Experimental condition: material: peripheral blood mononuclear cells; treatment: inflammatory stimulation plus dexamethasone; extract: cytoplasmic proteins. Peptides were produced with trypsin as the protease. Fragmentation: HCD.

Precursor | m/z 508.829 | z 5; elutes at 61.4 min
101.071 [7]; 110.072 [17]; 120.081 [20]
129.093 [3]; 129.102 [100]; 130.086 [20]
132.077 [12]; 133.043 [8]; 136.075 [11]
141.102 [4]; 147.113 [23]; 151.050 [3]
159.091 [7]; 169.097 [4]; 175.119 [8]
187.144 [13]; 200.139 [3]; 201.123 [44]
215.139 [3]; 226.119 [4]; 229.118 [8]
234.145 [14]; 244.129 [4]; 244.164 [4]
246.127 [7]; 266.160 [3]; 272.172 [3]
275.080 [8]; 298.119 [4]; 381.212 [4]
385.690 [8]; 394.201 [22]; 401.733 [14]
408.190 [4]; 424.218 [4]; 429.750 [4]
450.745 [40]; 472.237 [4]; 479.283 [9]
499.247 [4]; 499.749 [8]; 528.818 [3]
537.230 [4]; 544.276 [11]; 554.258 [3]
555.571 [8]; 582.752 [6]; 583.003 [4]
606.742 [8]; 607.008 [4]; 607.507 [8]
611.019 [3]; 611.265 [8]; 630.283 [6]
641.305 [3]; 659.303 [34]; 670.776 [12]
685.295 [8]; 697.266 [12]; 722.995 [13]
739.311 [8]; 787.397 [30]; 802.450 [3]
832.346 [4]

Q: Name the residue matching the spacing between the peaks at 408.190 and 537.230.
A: The peaks are 129.040 apart, matching glutamate (E) with residue mass 129.043.

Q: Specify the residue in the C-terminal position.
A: K = lysine.

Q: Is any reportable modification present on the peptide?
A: Yes: carbamidomethylation on C3, carbamidomethylation on C12, carbamidomethylation on C15 and carbamidomethylation on C18.

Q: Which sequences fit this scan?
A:
1. VNC[+57.0215]LDKFWHKAC[+57.0215]FHC[+57.0215]ETC[+57.0215]K	very strong

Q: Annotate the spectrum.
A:
- imm(H), 110.072
- imm(F), 120.081
- y1-H2O, 129.102
- y1-NH3, 130.086
- imm(C(cam)), 133.043
- y1, 147.113
- imm(W), 159.091
- y3, 408.190
- y4, 537.230
- y9++, 606.742
- y10++, 670.776
- y15+++, 685.295
- y5, 697.266
- y16+++, 722.995
- y11++, 739.311
- y12++, 832.346

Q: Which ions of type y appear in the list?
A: y1, y3, y4, y5, y9, y10, y11, y12, y15 and y16.